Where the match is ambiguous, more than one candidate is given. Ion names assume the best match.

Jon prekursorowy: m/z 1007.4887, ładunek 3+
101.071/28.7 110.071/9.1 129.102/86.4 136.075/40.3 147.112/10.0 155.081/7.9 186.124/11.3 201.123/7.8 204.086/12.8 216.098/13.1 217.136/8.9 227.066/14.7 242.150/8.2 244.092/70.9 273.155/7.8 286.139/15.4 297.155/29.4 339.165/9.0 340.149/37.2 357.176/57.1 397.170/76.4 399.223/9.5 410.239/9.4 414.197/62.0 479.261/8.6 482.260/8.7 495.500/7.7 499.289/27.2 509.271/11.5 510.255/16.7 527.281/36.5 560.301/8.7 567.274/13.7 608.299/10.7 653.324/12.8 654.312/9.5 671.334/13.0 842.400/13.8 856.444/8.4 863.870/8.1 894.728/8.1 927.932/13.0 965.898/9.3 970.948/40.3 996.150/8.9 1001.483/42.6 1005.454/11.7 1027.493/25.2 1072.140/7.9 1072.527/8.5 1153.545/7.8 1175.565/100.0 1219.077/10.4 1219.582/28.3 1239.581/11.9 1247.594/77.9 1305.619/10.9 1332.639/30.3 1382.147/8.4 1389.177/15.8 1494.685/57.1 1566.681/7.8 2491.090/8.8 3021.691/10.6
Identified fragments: 101.07: a1, 136.08: Imm-Y, 155.08: PG internal, 186.12: GK internal, 201.12: LS internal, 216.10: a2, 227.07: b2-NH3, 242.15: QL internal, 244.09: b2, 273.16: SGK internal, 286.14: DLG internal, 297.16: PAQ internal, 339.17: b3-H2O, 340.15: b3-NH3, 357.18: b3, 397.17: b4-NH3, 399.22: DLGL internal, 410.24: PAQL internal, 414.20: b4, 499.29: a5, 509.27: b5-H2O, 510.26: b5-NH3, 527.28: b5, 567.27: b6-NH3, 608.30: y6, 653.32: b7-H2O, 654.31: b7-NH3, 671.33: b7, 842.40: y8, 970.95: y19++, 1001.48: precursor-H2O+++, 1005.45: y9, 1027.49: y20++, 1175.57: y23++, 1219.08: y24++, 1219.58: y24++ isotope, 1247.59: y25++, 1332.64: y27++, 1389.18: y28++, 1494.69: y14
Sequence: QDLGLGSPAQLSSSGKPGTAYYSFSATSSR
Confidence in the match: 90%
Calculated mass: 3019.4523 Da | Intensity explained: 79% | Protein match: Transcription factor 12 (TCF12, Q99081) | Protein positions: 136-165 | Organism: Homo sapiens | Neutral mass: 3019.444 Da | Order not shown by the fragments: Q1-D2, P8-Q10, S12-K16, P17-Y21, S23-F24, S25-R30

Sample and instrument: In terms of species, the sample is from Homo sapiens. The sample was digested using trypsin. How were the ions fragmented? By HCD.